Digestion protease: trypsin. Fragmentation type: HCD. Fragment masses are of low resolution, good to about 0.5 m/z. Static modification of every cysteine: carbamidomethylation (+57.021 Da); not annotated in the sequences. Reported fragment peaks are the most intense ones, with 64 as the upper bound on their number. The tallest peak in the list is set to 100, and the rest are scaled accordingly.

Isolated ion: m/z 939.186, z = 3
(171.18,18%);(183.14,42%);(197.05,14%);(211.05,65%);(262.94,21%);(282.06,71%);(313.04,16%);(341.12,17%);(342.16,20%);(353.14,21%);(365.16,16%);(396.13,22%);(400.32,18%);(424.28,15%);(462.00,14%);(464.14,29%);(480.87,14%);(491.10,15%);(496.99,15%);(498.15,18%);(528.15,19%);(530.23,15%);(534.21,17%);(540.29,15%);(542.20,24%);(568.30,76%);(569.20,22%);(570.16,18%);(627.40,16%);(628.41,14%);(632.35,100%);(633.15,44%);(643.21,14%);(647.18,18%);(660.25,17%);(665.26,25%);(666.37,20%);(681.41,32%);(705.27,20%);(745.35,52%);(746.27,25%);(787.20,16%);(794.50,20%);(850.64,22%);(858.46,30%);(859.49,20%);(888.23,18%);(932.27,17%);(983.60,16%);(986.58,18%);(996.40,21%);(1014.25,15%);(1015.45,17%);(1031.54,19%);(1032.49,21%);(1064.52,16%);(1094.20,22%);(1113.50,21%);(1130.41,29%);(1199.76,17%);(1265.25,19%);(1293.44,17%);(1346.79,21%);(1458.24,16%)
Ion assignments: y4 (464.14); y6 +PA (632.35); y7 +L (745.35); y8 +I (858.46); y9 +Q (986.58); y12 +AAA (1199.76); y14(2+) +PI (705.27); b2 +AV (171.18); b6 (660.25); b9 +SQG (932.27); b10 +V (1031.54); b11 +V (1130.41); b12 +Y (1293.44); b5-17 (530.23); b6-17 (643.21); b11-17 (1113.50); y7 13C (746.27); y8 13C (859.49)
Ranking:
1) AVFDNISQGVVYLPIAAAQILPALM[Oxidation]GK: high
PTMs: oxidation on M25 | Elemental formula: C130H211N31O36S | Share of listed intensity explained: 31% | Order not fixed by the main ion series: A1-V2, F3-I6, S7-G9, P14-I15, P22-A23, L24-K27